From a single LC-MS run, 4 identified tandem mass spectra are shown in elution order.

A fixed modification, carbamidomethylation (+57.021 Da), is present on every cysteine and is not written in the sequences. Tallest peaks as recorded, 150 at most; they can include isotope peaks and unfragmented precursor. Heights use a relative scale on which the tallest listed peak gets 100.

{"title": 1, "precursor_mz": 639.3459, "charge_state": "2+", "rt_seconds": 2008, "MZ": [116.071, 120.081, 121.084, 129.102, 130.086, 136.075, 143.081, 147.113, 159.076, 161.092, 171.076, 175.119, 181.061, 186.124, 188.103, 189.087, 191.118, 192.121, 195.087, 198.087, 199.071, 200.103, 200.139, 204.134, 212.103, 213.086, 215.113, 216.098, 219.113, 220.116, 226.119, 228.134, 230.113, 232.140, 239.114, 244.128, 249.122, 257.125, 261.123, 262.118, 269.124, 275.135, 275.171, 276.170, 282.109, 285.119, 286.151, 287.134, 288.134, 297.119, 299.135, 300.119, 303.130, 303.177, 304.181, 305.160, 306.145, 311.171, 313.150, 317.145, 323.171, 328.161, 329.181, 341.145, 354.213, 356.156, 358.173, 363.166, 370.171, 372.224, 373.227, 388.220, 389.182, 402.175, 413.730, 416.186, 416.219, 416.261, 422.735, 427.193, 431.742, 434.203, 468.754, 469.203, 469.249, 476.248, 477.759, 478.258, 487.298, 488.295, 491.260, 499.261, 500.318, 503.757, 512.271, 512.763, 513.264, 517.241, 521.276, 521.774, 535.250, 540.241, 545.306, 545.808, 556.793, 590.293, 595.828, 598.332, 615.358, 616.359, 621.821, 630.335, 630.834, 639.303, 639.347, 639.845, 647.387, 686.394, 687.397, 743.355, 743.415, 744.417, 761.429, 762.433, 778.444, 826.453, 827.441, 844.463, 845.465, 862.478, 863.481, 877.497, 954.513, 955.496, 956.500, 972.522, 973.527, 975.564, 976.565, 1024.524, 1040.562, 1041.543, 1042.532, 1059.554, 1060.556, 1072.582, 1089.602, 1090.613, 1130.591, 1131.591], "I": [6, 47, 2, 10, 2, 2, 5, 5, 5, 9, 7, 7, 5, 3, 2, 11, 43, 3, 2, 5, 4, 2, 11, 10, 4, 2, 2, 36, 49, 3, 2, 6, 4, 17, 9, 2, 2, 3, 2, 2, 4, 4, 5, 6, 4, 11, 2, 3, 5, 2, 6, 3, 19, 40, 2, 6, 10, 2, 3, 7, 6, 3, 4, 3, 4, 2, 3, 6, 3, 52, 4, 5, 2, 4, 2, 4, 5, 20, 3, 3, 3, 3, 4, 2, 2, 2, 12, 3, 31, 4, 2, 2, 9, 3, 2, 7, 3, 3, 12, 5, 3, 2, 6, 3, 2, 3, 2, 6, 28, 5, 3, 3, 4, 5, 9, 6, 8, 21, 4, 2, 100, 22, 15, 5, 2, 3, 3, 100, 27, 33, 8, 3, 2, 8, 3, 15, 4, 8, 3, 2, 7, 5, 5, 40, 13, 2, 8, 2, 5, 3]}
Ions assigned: imm F = 120.081, imm F isotope = 121.084, y1-H2O = 129.102, y1-NH3 = 130.086, y1 = 147.113, a2 = 161.092, b2-H2O = 171.076, y2-H2O = 186.124, b2 = 189.087, y2 = 204.134, internal PAG = 226.119, a3 = 275.135, y3 = 275.171, b3-H2O = 285.119, b3 = 303.130, internal TNL-H2O = 311.171, internal TNL = 329.181, y4-H2O = 354.213, internal TNF = 363.166, y4 = 372.224, y4 isotope = 373.227, y8-H2O++ = 422.735, y8++ = 431.742, internal LTNF = 476.248, internal TNFK = 491.260, y5 = 500.318, y10++ = 545.306, y10++ isotope = 545.808, y11++ = 595.828, precursor-H2O++ = 630.335, precursor-NH3++ = 630.834, precursor++ = 639.347, precursor++ isotope = 639.845, y6 = 647.387, y7 = 761.429, y7 isotope = 762.433, y8-H2O = 844.463, y8-H2O isotope = 845.465, y8 = 862.478, y8 isotope = 863.481, y9 = 975.564, y9 isotope = 976.565, y10-NH3 = 1072.582, y10 = 1089.602, y10 isotope = 1090.613
Best candidate: STNLTNFKPAGK
Confidence: near certain, 99%
Intensity explained: 37%
Apparently also in the isolation window: FASQTGAQAIAGR, 2+, precursor 639.33. Ions: y1 = 175.119, b2 = 219.113, y2 = 232.140, y3 = 303.177, b3 = 306.145, y4 = 416.261, b4 = 434.203, y5 = 487.298, b5 = 535.250, y6 = 615.358, y7 = 686.394, y8 = 743.415, y10 = 972.522, y11 = 1059.554, y12 = 1130.591

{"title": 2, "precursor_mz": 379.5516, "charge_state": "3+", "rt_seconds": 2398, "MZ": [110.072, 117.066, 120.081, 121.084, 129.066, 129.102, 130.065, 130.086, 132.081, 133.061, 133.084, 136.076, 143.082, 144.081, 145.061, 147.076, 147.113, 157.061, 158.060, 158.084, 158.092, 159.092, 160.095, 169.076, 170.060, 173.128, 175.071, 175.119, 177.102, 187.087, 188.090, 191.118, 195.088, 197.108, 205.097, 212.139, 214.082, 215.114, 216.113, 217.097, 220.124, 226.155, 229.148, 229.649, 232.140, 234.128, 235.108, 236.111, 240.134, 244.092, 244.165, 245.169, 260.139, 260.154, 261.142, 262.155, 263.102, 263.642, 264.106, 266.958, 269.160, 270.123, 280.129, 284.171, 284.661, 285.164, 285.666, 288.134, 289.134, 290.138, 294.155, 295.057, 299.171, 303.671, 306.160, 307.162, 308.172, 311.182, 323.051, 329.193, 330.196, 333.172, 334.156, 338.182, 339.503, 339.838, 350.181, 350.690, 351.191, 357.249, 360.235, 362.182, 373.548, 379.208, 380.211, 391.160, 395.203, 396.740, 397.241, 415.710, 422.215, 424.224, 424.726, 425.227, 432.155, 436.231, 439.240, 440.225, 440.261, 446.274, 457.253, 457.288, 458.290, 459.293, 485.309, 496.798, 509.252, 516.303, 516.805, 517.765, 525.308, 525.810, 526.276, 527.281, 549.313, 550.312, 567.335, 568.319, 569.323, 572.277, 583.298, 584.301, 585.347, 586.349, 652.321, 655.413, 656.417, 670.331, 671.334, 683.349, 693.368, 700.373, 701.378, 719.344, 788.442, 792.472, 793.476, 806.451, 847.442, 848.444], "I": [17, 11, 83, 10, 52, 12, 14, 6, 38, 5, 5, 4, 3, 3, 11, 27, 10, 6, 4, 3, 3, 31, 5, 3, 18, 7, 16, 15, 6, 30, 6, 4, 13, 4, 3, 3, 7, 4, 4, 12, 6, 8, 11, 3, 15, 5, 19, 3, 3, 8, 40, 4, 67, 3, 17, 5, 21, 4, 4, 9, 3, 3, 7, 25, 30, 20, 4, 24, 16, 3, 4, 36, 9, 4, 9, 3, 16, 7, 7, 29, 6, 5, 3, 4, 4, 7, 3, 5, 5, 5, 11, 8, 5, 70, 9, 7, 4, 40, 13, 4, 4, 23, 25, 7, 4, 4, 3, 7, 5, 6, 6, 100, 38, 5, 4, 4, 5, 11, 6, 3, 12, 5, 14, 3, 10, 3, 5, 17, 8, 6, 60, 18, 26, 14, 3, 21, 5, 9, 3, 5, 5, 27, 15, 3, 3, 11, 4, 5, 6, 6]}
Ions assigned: imm H = 110.072, a2 = 117.066, y1-H2O = 129.102, y1-NH3 = 130.086, b2 = 145.061, y1 = 147.113, y2-H2O = 226.155, y2 = 244.165, y2 isotope = 245.169, y3 = 357.249, precursor-H2O+++ = 373.548, y7++ = 396.740, y7++ isotope = 397.241, y8++ = 446.274, y4 = 485.309, y9++ = 496.798, y10-H2O++ = 516.303, y10-H2O++ isotope = 516.805, y10++ = 525.308, y10++ isotope = 525.810, y6 = 655.413, y6 isotope = 656.417, y7 = 792.472, y7 isotope = 793.476
Best candidate: SGTVHGIQLPK
Confidence: very likely, 90%
Intensity explained: 15%
Apparently also in the isolation window: TWFDQPGRK, 3+, precursor 378.86. Ions: b2 = 288.134, y3 = 360.235, y4 = 457.288, y5 = 585.347, y6 = 700.373, y7 = 847.442

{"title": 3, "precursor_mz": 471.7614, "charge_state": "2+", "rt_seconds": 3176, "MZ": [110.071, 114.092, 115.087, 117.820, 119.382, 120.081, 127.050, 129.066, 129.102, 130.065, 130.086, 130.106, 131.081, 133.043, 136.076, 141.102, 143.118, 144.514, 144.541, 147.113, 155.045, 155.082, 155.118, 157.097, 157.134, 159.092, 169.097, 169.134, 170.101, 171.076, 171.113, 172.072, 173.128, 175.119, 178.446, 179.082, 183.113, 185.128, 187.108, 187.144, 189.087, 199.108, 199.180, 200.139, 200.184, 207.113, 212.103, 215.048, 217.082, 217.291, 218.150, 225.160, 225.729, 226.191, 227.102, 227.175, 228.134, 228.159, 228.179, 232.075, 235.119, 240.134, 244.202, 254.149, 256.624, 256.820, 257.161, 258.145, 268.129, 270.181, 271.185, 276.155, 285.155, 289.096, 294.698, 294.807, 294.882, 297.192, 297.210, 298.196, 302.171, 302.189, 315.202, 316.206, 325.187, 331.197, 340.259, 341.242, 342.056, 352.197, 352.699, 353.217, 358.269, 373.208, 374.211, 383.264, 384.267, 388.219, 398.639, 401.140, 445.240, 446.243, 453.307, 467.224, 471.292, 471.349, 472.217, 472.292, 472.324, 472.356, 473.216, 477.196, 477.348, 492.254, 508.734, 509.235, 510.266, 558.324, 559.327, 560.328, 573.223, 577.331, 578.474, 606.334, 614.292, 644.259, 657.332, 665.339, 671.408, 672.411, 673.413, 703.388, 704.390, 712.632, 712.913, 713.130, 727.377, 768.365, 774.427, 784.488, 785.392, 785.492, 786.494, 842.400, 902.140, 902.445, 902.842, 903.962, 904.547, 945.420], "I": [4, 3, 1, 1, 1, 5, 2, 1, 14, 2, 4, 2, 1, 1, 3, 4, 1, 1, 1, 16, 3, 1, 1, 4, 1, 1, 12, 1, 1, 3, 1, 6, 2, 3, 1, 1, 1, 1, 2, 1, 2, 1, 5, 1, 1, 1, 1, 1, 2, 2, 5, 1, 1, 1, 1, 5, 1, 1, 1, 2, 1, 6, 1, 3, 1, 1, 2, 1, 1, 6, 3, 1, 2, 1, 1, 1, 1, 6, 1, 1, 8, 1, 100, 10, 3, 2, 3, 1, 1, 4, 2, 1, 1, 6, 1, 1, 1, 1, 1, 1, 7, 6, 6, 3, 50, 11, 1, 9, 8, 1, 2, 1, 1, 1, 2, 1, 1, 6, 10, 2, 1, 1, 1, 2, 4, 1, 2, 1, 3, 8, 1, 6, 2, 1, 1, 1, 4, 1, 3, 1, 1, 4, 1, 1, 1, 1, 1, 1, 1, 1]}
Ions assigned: imm F = 120.081, a2 = 141.102, b2 = 169.097, b2 isotope = 170.101, y1 = 175.119, b3 = 240.134, y7++ = 352.197, y7++ isotope = 352.699, y6 = 606.334, y7 = 703.388, y7 isotope = 704.390, y8 = 774.427
Best candidate: APAPGGLFGR
Confidence: very likely, 90%
Intensity explained: 9%
Apparently also in the isolation window: TDLFYER, 2+, precursor 472.23. Ions: b2 = 217.082, y3 = 467.224, y4 = 614.292, y5 = 727.377, y6 = 842.400

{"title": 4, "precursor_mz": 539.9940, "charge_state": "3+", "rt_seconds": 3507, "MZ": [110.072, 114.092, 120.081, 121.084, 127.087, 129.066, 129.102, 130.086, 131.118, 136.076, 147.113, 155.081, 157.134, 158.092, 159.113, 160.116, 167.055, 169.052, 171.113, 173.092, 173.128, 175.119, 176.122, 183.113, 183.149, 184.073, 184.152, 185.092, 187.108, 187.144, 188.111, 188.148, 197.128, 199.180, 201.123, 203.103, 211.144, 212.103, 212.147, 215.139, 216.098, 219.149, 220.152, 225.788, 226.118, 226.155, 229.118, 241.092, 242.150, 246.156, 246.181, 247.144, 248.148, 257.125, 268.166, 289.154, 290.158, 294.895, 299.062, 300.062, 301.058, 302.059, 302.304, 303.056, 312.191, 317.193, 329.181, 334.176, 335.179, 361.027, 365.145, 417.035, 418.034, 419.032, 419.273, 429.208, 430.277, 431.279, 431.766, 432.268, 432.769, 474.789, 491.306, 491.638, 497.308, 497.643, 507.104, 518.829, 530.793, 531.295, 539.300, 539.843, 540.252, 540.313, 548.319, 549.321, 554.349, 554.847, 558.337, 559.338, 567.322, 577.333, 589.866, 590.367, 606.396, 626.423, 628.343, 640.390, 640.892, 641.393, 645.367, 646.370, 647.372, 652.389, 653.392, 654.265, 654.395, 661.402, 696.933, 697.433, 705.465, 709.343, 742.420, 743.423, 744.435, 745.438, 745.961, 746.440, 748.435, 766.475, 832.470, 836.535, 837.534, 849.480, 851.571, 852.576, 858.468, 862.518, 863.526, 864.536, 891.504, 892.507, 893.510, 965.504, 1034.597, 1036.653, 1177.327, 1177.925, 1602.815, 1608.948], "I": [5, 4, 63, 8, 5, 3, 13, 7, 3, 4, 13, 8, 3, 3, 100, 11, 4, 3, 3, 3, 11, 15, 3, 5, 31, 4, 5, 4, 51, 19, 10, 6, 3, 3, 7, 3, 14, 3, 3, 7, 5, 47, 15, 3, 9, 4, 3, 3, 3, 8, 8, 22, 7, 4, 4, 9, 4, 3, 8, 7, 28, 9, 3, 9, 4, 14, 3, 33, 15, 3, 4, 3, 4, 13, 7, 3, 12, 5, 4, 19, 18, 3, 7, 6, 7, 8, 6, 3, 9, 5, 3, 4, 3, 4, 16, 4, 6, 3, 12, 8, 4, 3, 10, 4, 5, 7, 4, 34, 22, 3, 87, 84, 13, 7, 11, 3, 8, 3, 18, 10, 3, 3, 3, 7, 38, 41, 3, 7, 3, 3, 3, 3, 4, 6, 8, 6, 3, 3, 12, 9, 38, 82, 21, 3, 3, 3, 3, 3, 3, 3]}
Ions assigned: b2 = 129.066, y1-H2O = 129.102, y1-NH3 = 130.086, y1 = 147.113, y3++ = 173.128, b3 = 226.118, y2 = 246.181, y15+++ = 497.308, y15+++ isotope = 497.643, y10++ = 518.829, y11++ = 554.349, y11++ isotope = 554.847, y12++ = 589.866, y12++ isotope = 590.367, y6 = 626.423, y13++ = 640.390, y13++ isotope = 640.892, y13++ 2nd isotope = 641.393, y14++ = 696.933, y14++ isotope = 697.433, y8 = 851.571, y8 isotope = 852.576, y10 = 1036.653
Best candidate: AGPLTAANAPKPALVVK
Confidence: very likely, 90%
Intensity explained: 13%

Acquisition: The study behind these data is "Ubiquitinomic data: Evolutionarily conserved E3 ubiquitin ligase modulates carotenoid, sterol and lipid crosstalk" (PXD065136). Origin (species): Phaffia rhodozyma. Conditions of this sample: strain: CBS 6938; material: cells; time: 12 h culture; extract: K-ε-GG ubiquitin remnant peptide enrichment. Protein cleavage by trypsin. The instrument was Q Exactive HF-X, and the fragmentation method was HCD.